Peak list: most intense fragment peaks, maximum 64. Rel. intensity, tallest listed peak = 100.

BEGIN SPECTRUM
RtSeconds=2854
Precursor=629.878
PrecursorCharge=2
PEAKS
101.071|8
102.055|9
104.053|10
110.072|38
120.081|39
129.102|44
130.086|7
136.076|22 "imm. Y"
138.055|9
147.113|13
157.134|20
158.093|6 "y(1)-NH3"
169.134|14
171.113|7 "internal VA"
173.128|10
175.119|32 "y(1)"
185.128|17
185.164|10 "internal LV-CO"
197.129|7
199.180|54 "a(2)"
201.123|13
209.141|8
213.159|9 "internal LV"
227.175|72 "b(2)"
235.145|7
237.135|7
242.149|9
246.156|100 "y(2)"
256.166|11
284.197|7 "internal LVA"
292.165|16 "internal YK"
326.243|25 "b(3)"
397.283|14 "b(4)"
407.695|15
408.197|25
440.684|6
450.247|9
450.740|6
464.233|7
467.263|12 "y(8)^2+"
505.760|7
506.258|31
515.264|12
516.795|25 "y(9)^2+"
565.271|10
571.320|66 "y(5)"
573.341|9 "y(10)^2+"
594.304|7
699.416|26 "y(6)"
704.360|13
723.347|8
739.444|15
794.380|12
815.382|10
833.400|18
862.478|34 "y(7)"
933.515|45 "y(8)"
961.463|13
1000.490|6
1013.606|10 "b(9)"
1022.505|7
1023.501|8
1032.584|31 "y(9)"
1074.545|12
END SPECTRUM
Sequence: LLVAYKPLDAR [confident]
Modifications: none
Chemical formula: C59H99N15O15
Calculated monoisotopic mass: 1257.7445 Da
Intensity explained: 53%
Bonds covered: 8 of 10
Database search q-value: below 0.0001
Measured neutral mass: 1257.741 Da
Residues whose order the peaks leave open: P7-D9
Likely co-fragmented peptide: AILQEAEEVTR [z=2] - b(2) 185.128, y(6) 704.360, y(7) 833.400, y(8) 961.463, y(9) 1074.545

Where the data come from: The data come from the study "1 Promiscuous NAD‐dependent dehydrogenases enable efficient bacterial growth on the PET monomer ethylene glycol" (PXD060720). The biological source of the sample is Paracoccus denitrificans SD1. Experimental condition: material: cells. Proteins were subjected to digestion with trypsin. Acquisition details: instrument Orbitrap Exploris 480, fragmentation HCD.